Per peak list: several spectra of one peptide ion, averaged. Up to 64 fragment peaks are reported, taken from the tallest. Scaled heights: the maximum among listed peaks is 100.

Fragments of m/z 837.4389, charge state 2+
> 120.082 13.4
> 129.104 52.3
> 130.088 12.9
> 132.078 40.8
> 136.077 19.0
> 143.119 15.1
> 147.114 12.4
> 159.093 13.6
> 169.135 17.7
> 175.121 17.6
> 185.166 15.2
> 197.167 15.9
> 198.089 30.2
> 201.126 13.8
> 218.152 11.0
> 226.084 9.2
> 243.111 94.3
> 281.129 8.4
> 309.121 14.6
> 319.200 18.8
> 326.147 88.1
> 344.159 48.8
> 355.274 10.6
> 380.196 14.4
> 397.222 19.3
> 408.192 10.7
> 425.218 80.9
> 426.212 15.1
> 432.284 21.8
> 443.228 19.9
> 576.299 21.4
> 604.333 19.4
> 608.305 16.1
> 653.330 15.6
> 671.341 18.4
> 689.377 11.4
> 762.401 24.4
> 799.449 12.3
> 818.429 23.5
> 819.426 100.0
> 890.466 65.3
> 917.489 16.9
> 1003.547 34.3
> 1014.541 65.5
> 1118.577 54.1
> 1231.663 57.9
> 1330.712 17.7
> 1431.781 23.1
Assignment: (+57.02)-GQTVLDLAGGTGDLTAK
Probability correct: 0.99
Monoisotopic mass: 1672.8632 Da
Matched intensity: 65%
Protein: Ubiquinone/menaquinone biosynthesis C-methyltransferase UbiE (ubiE, P0A887)
Assigned peaks:
147.114  y1 +K
218.152  y2 +A
319.200  y3 +T
432.284  y4 +L
604.333  y6 +GD
762.401  y8 +GT
819.426  y9 +G
890.466  y10 +A
1003.547  y11 +L
1118.577  y12 +D
1231.663  y13 +L
1431.781  y15 +TV
243.111  b2 +(+57.02)-GQ
344.159  b3 +T
443.228  b4 +V
671.341  b6 +LD
129.104  y1-H2O
130.088  y1-NH3
201.126  y2-NH3
226.084  b2-NH3
326.147  b3-H2O
425.218  b4-H2O
653.330  b6-H2O

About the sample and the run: The sample was sourced from Escherichia coli. Fragmentation | HCD.